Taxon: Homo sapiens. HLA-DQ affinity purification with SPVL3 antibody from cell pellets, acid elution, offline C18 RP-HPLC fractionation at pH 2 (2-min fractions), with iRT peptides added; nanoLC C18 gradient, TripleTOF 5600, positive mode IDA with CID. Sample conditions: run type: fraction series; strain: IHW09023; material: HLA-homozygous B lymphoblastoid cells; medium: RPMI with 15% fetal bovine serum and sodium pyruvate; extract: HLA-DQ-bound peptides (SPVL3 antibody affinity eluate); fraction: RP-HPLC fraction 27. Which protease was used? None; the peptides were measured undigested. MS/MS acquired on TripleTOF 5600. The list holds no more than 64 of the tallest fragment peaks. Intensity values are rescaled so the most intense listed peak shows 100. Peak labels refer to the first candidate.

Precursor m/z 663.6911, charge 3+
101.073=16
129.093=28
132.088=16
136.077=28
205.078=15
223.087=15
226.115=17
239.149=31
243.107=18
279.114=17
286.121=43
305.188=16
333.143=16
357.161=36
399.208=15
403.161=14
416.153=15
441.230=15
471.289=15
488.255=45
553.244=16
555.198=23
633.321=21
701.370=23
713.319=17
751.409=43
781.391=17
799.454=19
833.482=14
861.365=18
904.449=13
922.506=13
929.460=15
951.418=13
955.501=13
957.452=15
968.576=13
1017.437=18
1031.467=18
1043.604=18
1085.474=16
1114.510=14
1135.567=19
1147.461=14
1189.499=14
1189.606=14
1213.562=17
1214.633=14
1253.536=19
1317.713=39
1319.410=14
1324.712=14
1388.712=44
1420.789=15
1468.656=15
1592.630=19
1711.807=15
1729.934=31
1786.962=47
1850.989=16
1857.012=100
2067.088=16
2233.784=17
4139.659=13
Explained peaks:
  488.26 y5
  1189.61 b10
  1317.71 b11 +Q
  1388.71 b12 +A
  751.41 b13²⁺ +L
  1729.93 b15 +PM
  1786.96 b16 +G
  929.46 b17²⁺ +A
  243.11 b2-NH3
  399.21 b3-NH3
  701.37 b6-H2O
  1324.71 b12-CH4SO
  286.12 internal PMG
  357.16 internal PMGA
  101.07 immonium Q
Sequence: KMRMATPLLM(ox)QALPMGAL
Assignment confidence: 40%
Runners-up: KM(ox)RMATPLLMQALPMGAL [25%]; KMRM(ox)ATPLLMQALPMGAL [25%]
Positional isomers that this scan does not fully resolve.
From protein: HLA class II histocompatibility antigen gamma chain (CD74, P04233); Location: 106-123